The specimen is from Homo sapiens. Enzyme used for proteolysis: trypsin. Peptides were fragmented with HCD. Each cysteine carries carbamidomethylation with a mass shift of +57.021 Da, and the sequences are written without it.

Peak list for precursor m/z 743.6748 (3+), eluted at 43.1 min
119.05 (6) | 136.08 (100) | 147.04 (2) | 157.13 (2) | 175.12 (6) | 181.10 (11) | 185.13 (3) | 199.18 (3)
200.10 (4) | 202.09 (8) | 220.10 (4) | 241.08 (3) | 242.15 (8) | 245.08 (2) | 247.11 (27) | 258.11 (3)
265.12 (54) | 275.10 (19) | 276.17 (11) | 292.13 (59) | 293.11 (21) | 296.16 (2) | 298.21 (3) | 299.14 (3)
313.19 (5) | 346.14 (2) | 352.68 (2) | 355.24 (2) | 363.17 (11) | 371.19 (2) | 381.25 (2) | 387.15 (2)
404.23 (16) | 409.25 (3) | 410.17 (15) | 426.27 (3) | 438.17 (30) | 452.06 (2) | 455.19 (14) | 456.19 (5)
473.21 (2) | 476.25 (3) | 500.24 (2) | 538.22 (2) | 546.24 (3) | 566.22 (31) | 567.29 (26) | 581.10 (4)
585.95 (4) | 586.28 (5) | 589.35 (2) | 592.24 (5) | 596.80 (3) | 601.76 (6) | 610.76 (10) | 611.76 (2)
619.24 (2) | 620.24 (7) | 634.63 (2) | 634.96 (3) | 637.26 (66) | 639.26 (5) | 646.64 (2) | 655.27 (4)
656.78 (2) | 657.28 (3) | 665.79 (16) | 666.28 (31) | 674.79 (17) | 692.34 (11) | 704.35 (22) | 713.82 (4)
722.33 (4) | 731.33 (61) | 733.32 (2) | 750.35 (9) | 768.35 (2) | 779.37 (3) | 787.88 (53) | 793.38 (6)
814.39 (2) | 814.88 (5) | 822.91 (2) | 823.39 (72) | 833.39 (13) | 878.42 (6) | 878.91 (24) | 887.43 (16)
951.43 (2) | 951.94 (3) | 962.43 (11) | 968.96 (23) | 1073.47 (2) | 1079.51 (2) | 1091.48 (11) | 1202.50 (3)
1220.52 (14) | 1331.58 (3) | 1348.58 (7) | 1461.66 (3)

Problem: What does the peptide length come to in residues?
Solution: 17 residues in total.

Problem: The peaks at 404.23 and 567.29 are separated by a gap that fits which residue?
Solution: It works out to 163.06, which fits tyrosine (Y) (residue mass 163.06).

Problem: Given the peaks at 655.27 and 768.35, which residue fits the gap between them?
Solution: Peak-to-peak difference 113.08; matches leucine or isoleucine (L/I), residue mass 113.08.

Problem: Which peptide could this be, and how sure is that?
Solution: {"EYYQALLQEQ[+0.9840]EEHYQTR": "99%"}

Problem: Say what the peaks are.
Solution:
y1	175.12
y2	276.17
y3	404.23
y4	567.29
y5	704.35
y5^2	352.68
y6	833.39
y7	962.43
y8	1091.48
y8^2	546.24
y9	1220.52
y9^2	610.76
y10	1348.58
y10^2	674.79
y11	1461.66
y11^2	731.33
y12^2	787.88
y13^2	823.39
y14^2	887.43
y15^2	968.96
b5	655.27
b6	768.35
y7-NH3^2	473.21
y8-H2O	1073.47
y9-H2O	1202.50
y9-H2O^2	601.76
y10-H2O^2	665.79
y10-NH3^2	666.28
y11-H2O^2	722.33
y12-NH3^2	779.37
y13-H2O^2	814.39
y13-NH3^2	814.88
y14-H2O^2	878.42
y14-NH3^2	878.91
b2-H2O	275.10
b3-H2O	438.17
b4-H2O	566.22
b5-H2O	637.26
b6-H2O	750.35
a2	265.12
int(AL-CO)	157.13
int(AL)	185.13
int(QA)	200.10
int(LQ)	242.15
int(QE)	258.11
int(YQ)	292.13
int(ALL)	298.21
int(QAL)	313.19
int(LLQ)	355.24
int(YQA)	363.17
int(LQE)	371.19
int(QEQ[+0.9840])	387.15
int(QALL)	426.27
int(YYQ)	455.19
int(YQAL)	476.25
int(LQEQ[+0.9840])	500.24
Imm-Y	136.08

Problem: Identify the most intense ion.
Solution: That peak, m/z 136.08, is Imm-Y: the immonium ion of tyrosine.

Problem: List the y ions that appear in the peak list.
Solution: y1, y2, y3, y4, y5, y6, y7, y8, y9, y10, y11, y12, y13, y14 and y15.